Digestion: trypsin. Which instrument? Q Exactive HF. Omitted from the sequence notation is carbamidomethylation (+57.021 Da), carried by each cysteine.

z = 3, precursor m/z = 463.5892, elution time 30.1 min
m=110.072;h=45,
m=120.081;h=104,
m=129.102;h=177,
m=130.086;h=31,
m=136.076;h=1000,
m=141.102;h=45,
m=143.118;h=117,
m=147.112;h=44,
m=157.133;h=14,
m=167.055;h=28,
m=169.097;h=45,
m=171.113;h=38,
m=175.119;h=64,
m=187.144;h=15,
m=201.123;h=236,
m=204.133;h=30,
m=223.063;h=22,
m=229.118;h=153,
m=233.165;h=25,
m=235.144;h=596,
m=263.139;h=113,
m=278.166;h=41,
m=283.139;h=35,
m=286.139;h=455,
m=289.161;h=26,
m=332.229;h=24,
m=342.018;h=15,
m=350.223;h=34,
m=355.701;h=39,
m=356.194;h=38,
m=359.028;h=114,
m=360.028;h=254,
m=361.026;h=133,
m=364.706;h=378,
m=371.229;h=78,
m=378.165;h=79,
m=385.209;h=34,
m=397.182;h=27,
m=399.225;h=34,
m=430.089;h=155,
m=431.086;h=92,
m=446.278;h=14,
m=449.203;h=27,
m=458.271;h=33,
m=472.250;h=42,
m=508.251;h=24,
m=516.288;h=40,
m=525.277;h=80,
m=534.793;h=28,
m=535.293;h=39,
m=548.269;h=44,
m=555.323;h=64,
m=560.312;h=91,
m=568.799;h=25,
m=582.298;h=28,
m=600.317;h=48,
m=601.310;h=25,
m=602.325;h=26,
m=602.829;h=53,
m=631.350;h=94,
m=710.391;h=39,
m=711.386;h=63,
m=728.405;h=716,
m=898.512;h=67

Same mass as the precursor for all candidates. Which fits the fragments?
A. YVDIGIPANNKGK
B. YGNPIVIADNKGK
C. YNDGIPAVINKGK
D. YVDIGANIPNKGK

Option: A; peptide: YVDIGIPANNKGK.

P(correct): 99%
Assigned peaks: 129.102 -> y1-H2O; 130.086 -> y1-NH3; 136.076 -> imm. Y; 141.102 -> int(PA-CO); 143.118 -> int(IG-CO); 147.112 -> y1; 169.097 -> int(PA); 171.113 -> int(IG); 201.123 -> int(DI-CO); 204.133 -> y2; 229.118 -> int(DI); 235.144 -> a2; 263.139 -> b2; 283.139 -> int(PAN); 286.139 -> int(DIG); 332.229 -> y3; 356.194 -> y7-NH3 2+; 364.706 -> y7 2+; 378.165 -> b3; 385.209 -> int(VDIG); 397.182 -> int(PANN); 399.225 -> int(DIGI); 446.278 -> y4; 525.277 -> int(PANNK); 548.269 -> b5; 560.312 -> y5; 582.298 -> int(PANNKG); 631.350 -> y6; 711.386 -> y7-NH3; 728.405 -> y7; 898.512 -> y9